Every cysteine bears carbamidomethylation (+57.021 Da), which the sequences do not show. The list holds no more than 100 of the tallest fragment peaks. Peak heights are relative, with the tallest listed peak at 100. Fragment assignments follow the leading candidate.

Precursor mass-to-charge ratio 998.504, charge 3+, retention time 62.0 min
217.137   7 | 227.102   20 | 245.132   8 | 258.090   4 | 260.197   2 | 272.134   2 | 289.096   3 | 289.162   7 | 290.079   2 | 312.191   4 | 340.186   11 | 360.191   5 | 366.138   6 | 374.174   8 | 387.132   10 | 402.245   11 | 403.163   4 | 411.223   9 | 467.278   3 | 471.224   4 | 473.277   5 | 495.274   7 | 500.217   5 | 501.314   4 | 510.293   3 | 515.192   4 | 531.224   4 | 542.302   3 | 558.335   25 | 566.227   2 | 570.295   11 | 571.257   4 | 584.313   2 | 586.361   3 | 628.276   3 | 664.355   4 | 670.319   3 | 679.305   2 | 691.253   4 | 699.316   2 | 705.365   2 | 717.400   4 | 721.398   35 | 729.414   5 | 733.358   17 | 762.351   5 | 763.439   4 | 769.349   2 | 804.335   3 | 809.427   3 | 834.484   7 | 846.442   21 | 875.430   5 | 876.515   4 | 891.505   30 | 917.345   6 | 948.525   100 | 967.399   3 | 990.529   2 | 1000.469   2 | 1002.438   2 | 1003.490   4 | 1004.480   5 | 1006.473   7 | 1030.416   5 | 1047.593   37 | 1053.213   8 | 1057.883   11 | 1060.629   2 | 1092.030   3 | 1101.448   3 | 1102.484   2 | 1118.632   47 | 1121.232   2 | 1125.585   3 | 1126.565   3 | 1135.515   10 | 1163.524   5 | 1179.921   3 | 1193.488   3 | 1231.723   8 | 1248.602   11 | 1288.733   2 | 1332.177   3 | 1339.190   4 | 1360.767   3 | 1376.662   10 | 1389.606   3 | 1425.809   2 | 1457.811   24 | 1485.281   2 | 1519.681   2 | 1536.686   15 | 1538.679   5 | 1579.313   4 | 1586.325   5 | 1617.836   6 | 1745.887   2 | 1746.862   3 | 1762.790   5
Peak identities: none
Possible peptides: unidentified

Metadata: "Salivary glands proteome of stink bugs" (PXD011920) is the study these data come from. The sample: material: salivary glands (mature females); extract: soluble protein, trypsin digest. Proteins were subjected to digestion with trypsin. Instrument = Q Exactive Plus.